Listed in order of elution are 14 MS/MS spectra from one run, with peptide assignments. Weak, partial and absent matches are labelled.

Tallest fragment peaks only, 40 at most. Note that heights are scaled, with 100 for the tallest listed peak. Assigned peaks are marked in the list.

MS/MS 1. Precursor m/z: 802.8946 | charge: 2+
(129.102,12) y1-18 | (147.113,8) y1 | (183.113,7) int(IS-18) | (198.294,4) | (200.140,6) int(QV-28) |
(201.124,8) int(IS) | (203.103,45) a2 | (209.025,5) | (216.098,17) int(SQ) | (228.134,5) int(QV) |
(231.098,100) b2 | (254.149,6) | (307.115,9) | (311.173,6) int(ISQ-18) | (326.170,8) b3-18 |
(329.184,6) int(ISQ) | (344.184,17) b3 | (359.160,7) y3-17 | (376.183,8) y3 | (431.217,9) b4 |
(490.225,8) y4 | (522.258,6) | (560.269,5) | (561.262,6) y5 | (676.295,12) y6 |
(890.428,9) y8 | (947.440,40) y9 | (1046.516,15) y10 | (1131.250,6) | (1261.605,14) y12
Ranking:
1. TEISQVGTIS(+27.99)ANNDK [very likely, 90%]

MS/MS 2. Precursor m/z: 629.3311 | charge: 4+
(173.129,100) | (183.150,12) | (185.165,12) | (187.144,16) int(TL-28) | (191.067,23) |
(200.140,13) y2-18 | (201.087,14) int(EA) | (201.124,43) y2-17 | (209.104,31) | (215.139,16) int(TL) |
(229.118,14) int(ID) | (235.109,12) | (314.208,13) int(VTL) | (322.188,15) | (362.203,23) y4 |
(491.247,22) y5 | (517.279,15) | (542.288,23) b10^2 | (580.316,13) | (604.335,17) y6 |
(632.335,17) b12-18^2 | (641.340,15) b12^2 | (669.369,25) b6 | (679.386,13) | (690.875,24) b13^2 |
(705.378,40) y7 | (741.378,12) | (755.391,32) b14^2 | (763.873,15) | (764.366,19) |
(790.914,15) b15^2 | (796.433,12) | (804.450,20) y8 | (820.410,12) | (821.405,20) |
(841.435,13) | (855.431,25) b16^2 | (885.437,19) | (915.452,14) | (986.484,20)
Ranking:
1. GRQVIDSRGNPTVEAEVTLESGAK picked at isotope +1 [very likely, 90%]

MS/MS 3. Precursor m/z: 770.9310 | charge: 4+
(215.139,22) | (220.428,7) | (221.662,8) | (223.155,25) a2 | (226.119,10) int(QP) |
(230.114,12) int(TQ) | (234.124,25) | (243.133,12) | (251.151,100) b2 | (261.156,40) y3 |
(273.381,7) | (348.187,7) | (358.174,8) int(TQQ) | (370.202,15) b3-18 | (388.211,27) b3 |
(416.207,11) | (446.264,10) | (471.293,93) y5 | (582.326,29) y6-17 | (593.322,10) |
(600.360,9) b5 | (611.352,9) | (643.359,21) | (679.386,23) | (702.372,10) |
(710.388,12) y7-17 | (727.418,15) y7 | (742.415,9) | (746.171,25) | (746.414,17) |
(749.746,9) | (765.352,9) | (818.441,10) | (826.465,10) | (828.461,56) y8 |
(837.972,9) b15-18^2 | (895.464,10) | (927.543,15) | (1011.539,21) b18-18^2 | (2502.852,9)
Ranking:
1. LHHLVDDKIHARSIGPYSLVTQQPLGGK picked at isotope +1 [very likely, 90%]

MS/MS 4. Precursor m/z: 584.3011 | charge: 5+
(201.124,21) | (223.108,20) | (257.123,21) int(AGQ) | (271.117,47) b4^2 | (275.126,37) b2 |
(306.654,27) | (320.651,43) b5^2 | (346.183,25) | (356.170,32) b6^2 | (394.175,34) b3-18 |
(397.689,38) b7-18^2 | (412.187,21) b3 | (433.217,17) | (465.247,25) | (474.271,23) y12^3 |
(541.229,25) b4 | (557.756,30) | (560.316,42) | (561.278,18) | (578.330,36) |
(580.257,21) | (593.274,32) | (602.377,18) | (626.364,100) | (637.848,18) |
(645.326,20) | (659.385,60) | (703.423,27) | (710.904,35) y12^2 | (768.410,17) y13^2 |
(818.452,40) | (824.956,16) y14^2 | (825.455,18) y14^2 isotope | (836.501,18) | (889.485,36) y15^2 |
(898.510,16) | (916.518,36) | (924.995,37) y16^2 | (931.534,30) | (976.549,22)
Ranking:
1. HHHEVATAGQAEIDIRFDSLVRTADK picked at isotope +1 [very likely, 85%]

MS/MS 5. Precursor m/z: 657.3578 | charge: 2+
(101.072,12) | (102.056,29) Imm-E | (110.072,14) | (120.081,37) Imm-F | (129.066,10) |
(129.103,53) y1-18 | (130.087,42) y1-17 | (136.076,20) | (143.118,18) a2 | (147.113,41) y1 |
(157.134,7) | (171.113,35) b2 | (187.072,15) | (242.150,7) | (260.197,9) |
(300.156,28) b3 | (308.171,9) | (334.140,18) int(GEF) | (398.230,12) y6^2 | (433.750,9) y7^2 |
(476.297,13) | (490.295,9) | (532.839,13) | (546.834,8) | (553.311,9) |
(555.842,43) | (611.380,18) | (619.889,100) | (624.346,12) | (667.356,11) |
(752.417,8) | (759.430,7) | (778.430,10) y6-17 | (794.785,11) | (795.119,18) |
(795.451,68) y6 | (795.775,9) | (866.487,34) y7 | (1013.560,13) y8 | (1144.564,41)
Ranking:
1. LGEFAPTRFFK picked at isotope +1 [near certain, 99%]

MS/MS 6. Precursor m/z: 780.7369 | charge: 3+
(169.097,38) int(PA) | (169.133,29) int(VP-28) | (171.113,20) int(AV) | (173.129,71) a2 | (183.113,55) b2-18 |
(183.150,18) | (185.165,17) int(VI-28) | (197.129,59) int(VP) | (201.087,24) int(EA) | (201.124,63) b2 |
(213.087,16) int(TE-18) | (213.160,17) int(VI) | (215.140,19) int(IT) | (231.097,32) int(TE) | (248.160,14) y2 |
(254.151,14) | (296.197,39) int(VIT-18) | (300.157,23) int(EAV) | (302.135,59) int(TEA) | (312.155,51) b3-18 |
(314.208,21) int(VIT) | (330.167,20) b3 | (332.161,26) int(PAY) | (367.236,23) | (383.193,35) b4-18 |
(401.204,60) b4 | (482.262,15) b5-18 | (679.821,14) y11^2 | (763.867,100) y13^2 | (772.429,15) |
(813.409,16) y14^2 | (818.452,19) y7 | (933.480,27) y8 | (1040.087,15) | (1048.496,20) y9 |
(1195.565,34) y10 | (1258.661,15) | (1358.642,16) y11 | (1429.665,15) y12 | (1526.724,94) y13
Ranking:
1. VTEAVITVPAYFDDSQRQATK picked at isotope +1 [near certain, 99%]

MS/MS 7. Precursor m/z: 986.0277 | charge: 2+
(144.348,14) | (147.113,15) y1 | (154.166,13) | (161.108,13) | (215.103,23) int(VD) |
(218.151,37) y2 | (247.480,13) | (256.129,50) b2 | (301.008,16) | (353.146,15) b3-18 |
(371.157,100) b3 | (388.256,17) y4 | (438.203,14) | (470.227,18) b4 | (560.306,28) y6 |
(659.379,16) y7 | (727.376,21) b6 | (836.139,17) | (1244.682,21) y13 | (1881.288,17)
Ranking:
1. (+27.99)-QVDVKETGSVIQVGDGIAK [very likely, 90%]

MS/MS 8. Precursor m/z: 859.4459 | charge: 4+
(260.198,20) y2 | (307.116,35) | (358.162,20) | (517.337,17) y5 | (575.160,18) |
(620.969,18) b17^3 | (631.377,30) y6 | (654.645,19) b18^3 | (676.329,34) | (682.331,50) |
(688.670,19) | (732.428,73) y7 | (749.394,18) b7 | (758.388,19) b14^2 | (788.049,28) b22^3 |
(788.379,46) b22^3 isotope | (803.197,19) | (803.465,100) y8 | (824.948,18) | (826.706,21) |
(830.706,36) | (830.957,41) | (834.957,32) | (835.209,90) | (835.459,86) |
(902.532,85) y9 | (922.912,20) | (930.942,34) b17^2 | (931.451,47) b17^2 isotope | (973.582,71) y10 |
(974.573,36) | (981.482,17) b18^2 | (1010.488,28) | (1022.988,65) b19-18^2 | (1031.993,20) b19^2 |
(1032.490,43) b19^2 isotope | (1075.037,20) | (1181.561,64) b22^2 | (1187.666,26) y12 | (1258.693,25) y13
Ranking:
1. RSGYTAIISHRSGETEDTTIADVAVATNSGLIK picked at isotope +1 [very likely, 90%]

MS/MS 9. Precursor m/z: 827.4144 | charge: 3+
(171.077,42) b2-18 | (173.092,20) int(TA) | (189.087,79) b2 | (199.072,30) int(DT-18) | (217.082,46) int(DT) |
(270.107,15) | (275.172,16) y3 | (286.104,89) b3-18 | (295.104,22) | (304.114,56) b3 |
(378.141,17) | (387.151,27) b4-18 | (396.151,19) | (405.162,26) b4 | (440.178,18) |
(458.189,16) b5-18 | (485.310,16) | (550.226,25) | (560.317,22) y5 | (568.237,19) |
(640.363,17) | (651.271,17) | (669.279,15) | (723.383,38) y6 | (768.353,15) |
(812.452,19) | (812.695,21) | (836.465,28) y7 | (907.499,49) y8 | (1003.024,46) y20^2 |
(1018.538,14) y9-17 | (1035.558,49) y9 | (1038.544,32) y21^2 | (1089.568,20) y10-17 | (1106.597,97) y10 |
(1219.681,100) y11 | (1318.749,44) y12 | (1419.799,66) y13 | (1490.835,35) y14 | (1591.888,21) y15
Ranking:
1. TSDTAGD(-18.01)GTTTATVLAQAIYREGAK [toss-up, 60%]
2. TSDTAGDGT(-18.01)TTATVLAQAIYREGAK [long shot, 10%]
3. TSDTAGDGTT(-18.01)TATVLAQAIYREGAK [long shot, 10%]
Localization is not certain.

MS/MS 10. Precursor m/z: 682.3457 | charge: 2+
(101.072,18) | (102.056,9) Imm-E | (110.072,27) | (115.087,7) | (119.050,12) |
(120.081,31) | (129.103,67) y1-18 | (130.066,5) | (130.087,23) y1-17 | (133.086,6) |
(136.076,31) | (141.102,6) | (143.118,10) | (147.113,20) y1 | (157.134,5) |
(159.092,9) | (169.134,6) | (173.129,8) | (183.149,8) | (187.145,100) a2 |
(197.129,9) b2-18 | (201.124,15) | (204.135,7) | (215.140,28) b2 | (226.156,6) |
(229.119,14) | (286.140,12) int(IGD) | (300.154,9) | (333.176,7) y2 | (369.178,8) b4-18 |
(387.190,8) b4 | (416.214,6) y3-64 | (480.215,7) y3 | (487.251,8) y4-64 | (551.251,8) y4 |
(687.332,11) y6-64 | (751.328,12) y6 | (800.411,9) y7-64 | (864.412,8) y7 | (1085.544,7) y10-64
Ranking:
1. TIGDLIAEAM(+15.99)E(+57.02)K [likely, 75%]

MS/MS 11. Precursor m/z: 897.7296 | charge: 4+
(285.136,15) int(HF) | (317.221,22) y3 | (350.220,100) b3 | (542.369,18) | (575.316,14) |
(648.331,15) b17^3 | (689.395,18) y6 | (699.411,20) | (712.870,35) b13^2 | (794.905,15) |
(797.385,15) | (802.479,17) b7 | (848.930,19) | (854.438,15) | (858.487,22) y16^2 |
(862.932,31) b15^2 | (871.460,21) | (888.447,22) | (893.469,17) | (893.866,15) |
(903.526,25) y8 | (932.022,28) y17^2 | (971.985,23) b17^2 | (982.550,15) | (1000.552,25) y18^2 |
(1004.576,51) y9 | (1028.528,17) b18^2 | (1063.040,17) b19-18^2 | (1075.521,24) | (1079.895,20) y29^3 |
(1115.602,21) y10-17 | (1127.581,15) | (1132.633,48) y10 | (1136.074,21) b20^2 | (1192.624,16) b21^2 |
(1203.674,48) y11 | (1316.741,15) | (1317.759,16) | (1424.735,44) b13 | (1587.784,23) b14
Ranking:
1. VLHPQRASYGISDYHFALSQLAQTTLRSEIGK picked at isotope +1 [very likely, 90%]

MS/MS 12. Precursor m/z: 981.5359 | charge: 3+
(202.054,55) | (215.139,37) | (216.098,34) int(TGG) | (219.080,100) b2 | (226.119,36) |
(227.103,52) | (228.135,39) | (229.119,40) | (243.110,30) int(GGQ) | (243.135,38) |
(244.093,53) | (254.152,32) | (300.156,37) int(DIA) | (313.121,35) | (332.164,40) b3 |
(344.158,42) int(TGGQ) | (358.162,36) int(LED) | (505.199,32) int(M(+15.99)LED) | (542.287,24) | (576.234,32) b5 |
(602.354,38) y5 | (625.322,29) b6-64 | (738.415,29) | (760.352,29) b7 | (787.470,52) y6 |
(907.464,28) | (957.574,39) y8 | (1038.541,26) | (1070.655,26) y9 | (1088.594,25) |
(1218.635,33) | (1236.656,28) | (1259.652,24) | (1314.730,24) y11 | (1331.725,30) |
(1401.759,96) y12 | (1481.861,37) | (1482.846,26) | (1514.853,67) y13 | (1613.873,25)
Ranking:
1. AM(+15.99)LEDIAILTGGQVISEDLGIK(+57.02)LENVK [toss-up, 40%]

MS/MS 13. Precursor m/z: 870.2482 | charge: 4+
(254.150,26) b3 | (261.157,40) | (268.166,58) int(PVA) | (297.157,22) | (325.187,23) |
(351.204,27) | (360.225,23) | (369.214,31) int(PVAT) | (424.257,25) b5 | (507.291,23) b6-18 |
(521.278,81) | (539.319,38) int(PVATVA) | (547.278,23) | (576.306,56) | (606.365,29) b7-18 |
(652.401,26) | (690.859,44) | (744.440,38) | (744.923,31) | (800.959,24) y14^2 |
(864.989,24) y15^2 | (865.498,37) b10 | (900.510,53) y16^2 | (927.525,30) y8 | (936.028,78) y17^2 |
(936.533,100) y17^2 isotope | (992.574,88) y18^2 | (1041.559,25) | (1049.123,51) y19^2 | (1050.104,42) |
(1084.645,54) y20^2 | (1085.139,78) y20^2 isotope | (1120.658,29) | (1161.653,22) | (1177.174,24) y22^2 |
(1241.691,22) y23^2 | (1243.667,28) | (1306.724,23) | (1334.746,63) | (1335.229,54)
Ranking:
1. GVPVATVAIGGAENAALLAAQILAGRYPEVAERVK picked at isotope +3 [very likely, 90%]

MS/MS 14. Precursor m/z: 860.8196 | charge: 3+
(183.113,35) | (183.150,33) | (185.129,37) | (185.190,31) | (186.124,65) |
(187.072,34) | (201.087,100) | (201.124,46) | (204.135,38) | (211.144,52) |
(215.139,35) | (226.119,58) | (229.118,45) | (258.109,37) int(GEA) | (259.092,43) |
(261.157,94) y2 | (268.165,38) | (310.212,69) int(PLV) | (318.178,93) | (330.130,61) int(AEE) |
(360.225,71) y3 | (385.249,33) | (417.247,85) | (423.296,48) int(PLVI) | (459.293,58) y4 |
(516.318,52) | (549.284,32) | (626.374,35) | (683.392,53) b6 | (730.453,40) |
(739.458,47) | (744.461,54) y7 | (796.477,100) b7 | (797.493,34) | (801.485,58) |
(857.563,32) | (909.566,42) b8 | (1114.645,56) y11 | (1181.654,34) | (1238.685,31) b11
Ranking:
1. MGK(+57.02)PLVIIAEEVEGEALATLVVNK [long shot, 25%]
2. (+57.02)-MGKPLVIIAEEVEGEALATLVVNK [long shot, 5%]
Localization is not certain.

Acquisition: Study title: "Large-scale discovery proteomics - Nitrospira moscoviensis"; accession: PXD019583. The sample was taken from Nitrospira moscoviensis. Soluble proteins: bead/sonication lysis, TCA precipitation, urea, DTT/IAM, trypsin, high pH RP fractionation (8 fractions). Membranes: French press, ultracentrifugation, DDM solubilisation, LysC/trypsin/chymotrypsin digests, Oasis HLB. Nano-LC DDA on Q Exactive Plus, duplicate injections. The peptides result from digestion with trypsin.